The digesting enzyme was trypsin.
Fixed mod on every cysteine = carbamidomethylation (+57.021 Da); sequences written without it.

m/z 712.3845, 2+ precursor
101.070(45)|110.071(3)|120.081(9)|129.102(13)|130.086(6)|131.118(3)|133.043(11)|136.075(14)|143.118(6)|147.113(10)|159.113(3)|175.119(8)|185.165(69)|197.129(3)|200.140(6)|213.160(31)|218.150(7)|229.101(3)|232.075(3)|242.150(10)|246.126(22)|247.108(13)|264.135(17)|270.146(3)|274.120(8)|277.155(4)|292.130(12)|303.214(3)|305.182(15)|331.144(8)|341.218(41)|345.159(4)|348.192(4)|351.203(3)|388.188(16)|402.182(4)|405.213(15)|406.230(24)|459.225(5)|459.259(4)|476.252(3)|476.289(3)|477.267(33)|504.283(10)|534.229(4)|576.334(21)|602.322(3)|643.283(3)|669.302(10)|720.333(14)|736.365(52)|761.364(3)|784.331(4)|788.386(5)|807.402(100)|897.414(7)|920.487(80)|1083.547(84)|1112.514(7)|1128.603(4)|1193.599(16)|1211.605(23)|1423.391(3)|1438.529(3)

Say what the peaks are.
101.07,Q immonium
129.10,y1-H2O
130.09,y1-NH3
133.04,C(cam) immonium
136.08,Y immonium
147.11,y1
185.17,a2
200.14,y2-H2O
213.16,b2
218.15,y2
232.08,AC internal
242.15,IQ internal
264.14,QY-CO internal
277.16,YL internal
292.13,QY internal
305.18,y3
331.14,ACV internal
341.22,b3
345.16,LAC internal
348.19,YLA internal
402.18,ACVA internal
405.21,IQY internal
406.23,y4
459.26,y5-H2O
476.25,QYLA internal
476.29,a4
477.27,y5
504.28,b4
576.33,y6
736.37,y7
807.40,y8
920.49,y9
1083.55,y10
1193.60,y11-H2O
1211.61,y11

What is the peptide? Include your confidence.
VIQYLACVATSAK (confidence 99%)